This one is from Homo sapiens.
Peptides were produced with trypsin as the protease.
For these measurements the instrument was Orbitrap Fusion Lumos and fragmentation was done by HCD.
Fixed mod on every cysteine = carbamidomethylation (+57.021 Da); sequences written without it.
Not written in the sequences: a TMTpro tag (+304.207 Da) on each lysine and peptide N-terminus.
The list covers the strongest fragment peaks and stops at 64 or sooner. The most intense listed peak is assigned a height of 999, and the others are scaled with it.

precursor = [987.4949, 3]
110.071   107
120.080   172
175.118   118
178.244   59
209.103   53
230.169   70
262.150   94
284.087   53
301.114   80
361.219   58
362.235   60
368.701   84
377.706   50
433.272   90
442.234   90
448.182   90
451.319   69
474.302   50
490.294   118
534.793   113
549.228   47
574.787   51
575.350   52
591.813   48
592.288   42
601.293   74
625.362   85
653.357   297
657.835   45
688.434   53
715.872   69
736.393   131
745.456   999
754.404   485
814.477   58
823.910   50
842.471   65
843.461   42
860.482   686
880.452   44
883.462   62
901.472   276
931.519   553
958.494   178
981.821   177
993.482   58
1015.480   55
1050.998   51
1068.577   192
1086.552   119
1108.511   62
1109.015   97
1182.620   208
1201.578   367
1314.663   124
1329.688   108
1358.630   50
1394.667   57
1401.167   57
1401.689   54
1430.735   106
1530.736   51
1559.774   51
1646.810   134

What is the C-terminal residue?
R, that is, arginine.

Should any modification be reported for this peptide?
Reportable modification: yes; deamidation on N18.

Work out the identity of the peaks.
[(110.071, "imm. H"), (120.080, "imm. F"), (175.118, "y1"), (209.103, "internal-HA"), (262.150, "y2"), (301.114, "internal-GQD"), (361.219, "y3"), (362.235, "b1"), (433.272, "b2"), (448.182, "internal-FGQD"), (474.302, "y4"), (490.294, "b3"), (534.793, "y10^2"), (575.350, "y5"), (591.813, "y11^2"), (625.362, "a4"), (653.357, "b4"), (688.434, "y6"), (715.872, "y13^2"), (736.393, "b5-H2O"), (745.456, "y7"), (754.404, "b5"), (823.910, "y15^2"), (842.471, "y8-H2O"), (843.461, "y8-NH3"), (860.482, "y8"), (880.452, "y16^2"), (883.462, "b6-H2O"), (901.472, "b6"), (931.519, "y9"), (958.494, "b7"), (981.821, "prec-NH3^3"), (993.482, "y18-NH3^2"), (1015.480, "b16^2"), (1050.998, "b17^2"), (1068.577, "y10"), (1086.552, "b8"), (1108.511, "b18^2"), (1109.015, "b18^2 iso1"), (1182.620, "y11"), (1201.578, "b9"), (1314.663, "b10"), (1329.688, "y12"), (1401.689, "b11"), (1430.735, "y13"), (1530.736, "b12"), (1559.774, "y14"), (1646.810, "y15")]

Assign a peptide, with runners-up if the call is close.
1) GAGYTFGQDISETFNHAN(+0.98)GLTLVSR (0.99)

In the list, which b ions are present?
b1, b2, b3, b4, b5, b6, b7, b8, b9, b10, b11, b12, b16, b17 and b18.

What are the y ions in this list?
y1, y2, y3, y4, y5, y6, y7, y8, y9, y10, y11, y12, y13, y14, y15 and y16.